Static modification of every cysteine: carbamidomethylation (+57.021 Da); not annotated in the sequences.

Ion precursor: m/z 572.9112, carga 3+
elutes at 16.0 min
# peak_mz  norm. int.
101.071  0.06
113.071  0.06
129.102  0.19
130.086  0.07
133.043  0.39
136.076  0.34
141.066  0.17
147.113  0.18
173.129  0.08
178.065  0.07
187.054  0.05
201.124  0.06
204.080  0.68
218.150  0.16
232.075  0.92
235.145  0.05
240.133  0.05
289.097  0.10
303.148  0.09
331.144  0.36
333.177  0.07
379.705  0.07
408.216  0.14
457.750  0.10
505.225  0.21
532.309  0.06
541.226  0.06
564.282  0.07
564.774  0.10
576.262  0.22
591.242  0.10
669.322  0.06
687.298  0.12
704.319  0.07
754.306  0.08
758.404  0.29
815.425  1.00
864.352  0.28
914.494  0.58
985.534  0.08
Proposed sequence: LSDAGM(ox)YVCQAGDDAK [confident, 99%]
Calculated monoisotopic mass: 1715.7131 Da
Matched intensity: 34%
Bonds covered: 10 of 15
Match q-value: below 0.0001
Peak annotations: 101.07 [Q immonium]; 129.10 [y1-18]; 130.09 [y1-17]; 133.04 [C(cam) immonium]; 136.08 [Y immonium]; 147.11 [y1]; 173.13 [a2]; 201.12 [b2]; 218.15 [y2]; 333.18 [y3]; 505.23 [y5]; 576.26 [y6]; 591.24 [b6]; 687.30 [y7-17]; 704.32 [y7]; 754.31 [b7]; 864.35 [y8]

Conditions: Digestion enzyme: trypsin. The mass spectrometer used for acquisition was Orbitrap Exploris 480.